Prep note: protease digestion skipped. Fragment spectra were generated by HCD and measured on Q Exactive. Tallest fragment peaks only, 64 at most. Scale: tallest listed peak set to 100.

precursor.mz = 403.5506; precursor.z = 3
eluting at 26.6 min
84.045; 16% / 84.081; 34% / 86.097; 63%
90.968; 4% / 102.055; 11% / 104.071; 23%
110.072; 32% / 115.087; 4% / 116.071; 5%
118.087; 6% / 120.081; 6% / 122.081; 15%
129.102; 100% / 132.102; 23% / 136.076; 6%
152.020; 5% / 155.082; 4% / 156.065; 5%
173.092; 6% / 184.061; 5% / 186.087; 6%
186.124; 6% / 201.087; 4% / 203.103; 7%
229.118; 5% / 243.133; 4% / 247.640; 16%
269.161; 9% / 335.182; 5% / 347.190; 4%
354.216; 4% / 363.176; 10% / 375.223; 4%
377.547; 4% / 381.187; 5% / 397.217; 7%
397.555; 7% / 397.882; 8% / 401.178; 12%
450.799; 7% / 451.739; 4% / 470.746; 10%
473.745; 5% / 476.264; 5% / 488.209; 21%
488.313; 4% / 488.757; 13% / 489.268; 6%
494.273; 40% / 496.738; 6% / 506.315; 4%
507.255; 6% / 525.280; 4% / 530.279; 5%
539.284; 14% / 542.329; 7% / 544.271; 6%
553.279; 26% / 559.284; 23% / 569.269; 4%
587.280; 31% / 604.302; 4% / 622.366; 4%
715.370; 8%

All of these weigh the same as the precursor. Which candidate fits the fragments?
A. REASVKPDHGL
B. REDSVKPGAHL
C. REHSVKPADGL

Best fit: B

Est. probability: 99%
Peak identities: 132.10 y1, 269.16 y2, 397.22 y4, 494.27 y5, 247.64 y5(2+), 622.37 y6, 401.18 b3, 488.21 b4, 587.28 b5, 715.37 b6, 470.75 b9(2+), 569.27 b5-H2O, 559.28 a5, 155.08 int. PG, 354.22 int. KPGA, 363.18 int. PGAH, 84.05 Imm-E-H2O, 84.08 Imm-K-NH3, 86.10 Imm-L/I, 102.06 Imm-E, 110.07 Imm-H